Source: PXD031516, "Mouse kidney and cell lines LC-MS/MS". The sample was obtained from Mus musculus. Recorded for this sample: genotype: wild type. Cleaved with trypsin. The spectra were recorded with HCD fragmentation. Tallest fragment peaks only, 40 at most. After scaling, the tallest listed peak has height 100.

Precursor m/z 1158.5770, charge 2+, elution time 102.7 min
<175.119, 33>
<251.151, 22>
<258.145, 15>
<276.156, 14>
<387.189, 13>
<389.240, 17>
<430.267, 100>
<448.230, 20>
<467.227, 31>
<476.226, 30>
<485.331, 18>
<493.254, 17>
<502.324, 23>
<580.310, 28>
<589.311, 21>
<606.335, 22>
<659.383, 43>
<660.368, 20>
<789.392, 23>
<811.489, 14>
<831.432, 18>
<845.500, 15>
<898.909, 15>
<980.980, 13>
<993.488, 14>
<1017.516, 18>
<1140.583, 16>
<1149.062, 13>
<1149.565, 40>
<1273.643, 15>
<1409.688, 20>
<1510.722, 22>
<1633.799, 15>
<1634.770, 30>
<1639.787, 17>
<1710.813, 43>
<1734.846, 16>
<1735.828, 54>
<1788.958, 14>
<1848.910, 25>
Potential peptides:
- QVQHLAETGSSMSDLTELLEK 0.99
Monoisotopic mass: 2315.1315 Da
Error: +3.4 ppm
Backbone bonds with an ion: 10 of 20
From protein: Superkiller complex protein 3 (Skic3, F8VPK0)
Neutral mass: 2315.139 Da
Marked peaks: [(1710.813, "y16"), (1149.565, "prec-H2O++"), (476.226, "b4-NH3"), (789.392, "b7-NH3"), (502.324, "y4"), (1510.722, "y14"), (606.335, "b5"), (589.311, "b5-NH3"), (1409.688, "y13"), (493.254, "b4"), (389.240, "y3"), (1639.787, "y15"), (898.909, "b17-H2O++"), (258.145, "y2-H2O"), (845.500, "y7"), (276.156, "y2"), (980.980, "y18++")]